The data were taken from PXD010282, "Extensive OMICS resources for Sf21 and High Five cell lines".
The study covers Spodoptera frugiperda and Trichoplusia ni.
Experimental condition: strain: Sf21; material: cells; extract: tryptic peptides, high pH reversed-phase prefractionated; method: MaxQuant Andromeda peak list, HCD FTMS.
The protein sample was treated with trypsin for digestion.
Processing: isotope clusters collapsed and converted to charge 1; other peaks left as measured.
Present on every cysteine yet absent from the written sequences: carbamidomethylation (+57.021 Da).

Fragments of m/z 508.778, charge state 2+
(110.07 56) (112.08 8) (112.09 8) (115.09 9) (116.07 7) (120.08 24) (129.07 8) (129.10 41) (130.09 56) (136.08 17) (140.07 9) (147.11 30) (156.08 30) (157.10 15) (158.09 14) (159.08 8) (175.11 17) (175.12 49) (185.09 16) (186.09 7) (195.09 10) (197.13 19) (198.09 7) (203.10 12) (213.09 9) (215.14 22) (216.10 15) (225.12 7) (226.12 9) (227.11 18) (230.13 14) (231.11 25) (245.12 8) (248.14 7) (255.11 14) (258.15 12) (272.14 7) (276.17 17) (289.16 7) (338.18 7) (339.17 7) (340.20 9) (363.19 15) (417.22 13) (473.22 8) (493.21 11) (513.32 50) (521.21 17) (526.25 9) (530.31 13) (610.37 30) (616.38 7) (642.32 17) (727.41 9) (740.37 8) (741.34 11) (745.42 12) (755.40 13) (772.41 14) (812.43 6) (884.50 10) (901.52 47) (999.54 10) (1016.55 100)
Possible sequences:
#1 DREQLLSR [0.99]
Modifications: none | Molecular formula: C41H73N15O15 | Theoretical neutral mass: 1015.5411 Da | Matched intensity: 28% | Observed mass: 1015.541 Da
Fragment assignments: 112.09 Imm-R-NH3, 158.09 y1-NH3, 175.12 y1, 245.12 y2-NH3, 255.11 b2-NH3, 272.14 b2, 616.38 y5, 642.32 b5, 727.41 y6-H2O, 745.42 y6, 755.40 b6, 884.50 y7-NH3, 901.52 y7, 1016.55 prec